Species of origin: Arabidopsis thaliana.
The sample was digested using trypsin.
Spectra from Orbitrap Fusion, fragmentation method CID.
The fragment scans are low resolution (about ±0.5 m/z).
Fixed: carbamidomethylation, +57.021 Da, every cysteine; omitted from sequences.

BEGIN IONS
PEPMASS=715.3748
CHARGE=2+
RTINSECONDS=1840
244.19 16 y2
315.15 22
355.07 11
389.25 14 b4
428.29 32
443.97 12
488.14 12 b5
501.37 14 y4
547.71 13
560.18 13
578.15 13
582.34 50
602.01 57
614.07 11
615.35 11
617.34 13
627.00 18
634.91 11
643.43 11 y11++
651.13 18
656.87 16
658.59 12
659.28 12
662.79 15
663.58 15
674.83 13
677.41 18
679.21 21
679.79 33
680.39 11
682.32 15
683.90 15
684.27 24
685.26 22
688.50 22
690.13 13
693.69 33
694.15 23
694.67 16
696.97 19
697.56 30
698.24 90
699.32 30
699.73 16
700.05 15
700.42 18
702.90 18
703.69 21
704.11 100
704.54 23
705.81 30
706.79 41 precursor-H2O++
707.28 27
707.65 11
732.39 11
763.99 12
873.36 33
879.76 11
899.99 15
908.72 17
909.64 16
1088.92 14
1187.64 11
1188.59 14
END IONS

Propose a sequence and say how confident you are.
SGMLVQDPTKEPK
Assignment confidence: high, 99%

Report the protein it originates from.
Plant UBX domain-containing protein 3 (PUX3, Q9SUG6), residues 50 to 62 (shared; other genes: 3).